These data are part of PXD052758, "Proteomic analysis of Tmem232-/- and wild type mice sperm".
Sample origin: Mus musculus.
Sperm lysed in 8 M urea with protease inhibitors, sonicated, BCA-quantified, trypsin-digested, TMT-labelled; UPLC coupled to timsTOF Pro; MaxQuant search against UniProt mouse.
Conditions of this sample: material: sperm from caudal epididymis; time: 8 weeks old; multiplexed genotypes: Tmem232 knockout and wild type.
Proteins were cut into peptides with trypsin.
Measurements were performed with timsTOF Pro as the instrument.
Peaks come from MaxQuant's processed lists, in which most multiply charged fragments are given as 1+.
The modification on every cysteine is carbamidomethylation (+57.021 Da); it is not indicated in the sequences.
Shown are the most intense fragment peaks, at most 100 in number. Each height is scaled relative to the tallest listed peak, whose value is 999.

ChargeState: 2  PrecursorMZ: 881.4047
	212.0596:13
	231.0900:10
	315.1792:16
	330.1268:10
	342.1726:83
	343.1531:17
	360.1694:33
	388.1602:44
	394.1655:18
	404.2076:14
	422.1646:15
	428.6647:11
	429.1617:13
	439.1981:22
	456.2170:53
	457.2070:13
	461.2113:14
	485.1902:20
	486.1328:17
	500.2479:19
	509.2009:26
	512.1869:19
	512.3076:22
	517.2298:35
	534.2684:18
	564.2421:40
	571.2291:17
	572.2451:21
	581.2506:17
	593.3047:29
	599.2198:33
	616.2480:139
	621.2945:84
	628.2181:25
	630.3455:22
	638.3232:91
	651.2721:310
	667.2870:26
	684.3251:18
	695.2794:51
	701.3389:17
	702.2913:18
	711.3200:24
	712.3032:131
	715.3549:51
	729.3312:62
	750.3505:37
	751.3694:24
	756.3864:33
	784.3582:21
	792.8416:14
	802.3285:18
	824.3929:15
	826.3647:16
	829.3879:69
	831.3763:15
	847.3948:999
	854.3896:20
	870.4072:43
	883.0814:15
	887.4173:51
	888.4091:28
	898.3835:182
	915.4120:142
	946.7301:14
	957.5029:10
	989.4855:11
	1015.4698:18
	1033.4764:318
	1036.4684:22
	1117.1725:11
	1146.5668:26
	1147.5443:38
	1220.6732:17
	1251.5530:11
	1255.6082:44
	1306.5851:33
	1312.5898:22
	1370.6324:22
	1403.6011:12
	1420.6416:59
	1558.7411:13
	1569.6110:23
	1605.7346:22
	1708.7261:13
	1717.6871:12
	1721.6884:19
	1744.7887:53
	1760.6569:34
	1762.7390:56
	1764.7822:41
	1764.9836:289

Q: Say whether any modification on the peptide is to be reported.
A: No, none to report.

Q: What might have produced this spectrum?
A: NNINCLWPVSCQEK
P(correct): 0.99

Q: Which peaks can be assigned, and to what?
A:
b3: 342.1726
internal INC: 388.1602
y3: 404.2076
b4-NH3: 439.1981
b4: 456.2170
y4: 564.2421
internal PVSCQ: 572.2451
b5-NH3: 599.2198
b5: 616.2480
y5: 651.2721
a6: 701.3389
b6-H2O: 711.3200
b6-NH3: 712.3032
b6: 729.3312
y6: 750.3505
y13++: 824.3929
y7-H2O: 829.3879
y7: 847.3948
a7: 887.4173
b7-NH3: 898.3835
b7: 915.4120
y8-H2O: 1015.4698
y8: 1033.4764
y9: 1146.5668
y10: 1306.5851
y11-NH3: 1403.6011
y11: 1420.6416

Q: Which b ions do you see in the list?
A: b3, b4, b5, b6 and b7.

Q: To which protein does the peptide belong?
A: Lymphocyte antigen 6E (Ly6e, Q64253), residues 37 to 50.

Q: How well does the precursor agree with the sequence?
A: That is an error of -1.5 ppm, since the calculated m/z is 881.4060.

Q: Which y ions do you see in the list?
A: y3, y4, y5, y6, y7, y8, y9, y10, y11 and y13.